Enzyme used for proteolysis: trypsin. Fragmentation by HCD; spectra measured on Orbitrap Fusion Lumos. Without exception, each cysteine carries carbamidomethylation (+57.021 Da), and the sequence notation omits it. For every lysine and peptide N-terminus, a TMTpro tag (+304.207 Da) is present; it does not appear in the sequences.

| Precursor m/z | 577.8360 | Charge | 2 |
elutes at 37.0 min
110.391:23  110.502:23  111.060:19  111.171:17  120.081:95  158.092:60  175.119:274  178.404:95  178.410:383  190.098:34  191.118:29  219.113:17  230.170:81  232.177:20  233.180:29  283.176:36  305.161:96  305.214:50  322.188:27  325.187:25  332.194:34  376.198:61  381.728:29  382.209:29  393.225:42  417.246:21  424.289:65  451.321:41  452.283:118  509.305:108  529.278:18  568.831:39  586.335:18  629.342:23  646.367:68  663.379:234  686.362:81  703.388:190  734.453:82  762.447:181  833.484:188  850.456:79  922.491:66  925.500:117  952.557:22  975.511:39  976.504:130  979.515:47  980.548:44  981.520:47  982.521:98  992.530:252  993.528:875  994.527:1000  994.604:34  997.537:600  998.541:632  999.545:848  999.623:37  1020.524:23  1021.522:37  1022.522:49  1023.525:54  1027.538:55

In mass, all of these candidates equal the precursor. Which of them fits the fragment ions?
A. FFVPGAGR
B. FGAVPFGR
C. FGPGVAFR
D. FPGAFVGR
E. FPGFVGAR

FGPGVAFR (C). Counting the matched b and y ions gives 4 for A, 6 for B, 11 for C, 4 for D and 4 for E.

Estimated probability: 99%
Labelled peaks:
175.119  y1
322.188  y2
393.225  y3
646.367  y6
703.388  y7
452.283  b1
509.305  b2
663.379  b4
762.447  b5
833.484  b6
980.548  b7
158.092  y1-17
305.161  y2-17
376.198  y3-17
629.342  y6-17
686.362  y7-17
424.289  a1
734.453  a5
952.557  a7
568.831  prec-18^2+
325.187  int PGVA
120.081  Imm-F
305.214  intact tag